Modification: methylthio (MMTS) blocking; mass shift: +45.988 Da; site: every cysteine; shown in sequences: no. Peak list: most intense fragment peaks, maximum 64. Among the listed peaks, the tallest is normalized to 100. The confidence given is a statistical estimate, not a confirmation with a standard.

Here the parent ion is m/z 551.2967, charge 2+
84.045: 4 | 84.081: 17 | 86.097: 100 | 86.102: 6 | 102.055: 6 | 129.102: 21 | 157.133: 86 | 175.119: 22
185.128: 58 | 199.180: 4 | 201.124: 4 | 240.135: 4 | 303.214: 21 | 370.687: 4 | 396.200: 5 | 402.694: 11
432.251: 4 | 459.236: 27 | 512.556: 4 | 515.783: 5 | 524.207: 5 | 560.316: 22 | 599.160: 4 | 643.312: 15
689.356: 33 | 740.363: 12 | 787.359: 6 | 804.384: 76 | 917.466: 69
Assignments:
  175.119 y1
  303.214 y2
  432.251 y3
  560.316 y4
  689.356 y5
  804.384 y6
  402.694 y6^2+
  917.466 y7
  459.236 y7^2+
  515.783 y8^2+
  185.128 b2
  787.359 y6-NH3
  157.133 a2
  84.045 Imm-E-H2O
  84.081 Imm-K-NH3
  86.097 Imm-L/I
  102.055 Imm-E
Interpretation: ALLDEQEKR
Confidence in the match: 0.99
Modified residues: none
Calculated mass: 1100.5826 Da
Precursor mass error: -3.4 ppm
Bonds covered: 8 of 8
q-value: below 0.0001
Protein match: Protein SMY2 (SMY2, P32909)
Residues: 377-385
Precursor neutral mass: 1100.579 Da
Order taken from the database: none

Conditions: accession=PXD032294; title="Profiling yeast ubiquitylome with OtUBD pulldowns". Taxonomy: Saccharomyces cerevisiae. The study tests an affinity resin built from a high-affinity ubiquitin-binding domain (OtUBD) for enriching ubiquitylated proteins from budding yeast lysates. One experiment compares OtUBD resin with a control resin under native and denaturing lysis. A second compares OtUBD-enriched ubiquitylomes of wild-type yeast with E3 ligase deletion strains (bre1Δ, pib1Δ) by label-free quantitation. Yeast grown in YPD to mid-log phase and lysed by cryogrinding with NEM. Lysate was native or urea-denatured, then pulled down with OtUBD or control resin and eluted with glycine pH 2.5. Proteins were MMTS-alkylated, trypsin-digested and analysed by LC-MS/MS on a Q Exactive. Sample conditions: material: whole cell lysate, affinity pulldown eluate; medium: YPD; time: mid-exponential phase. Proteolysis was carried out with trypsin. Data acquired on Q Exactive.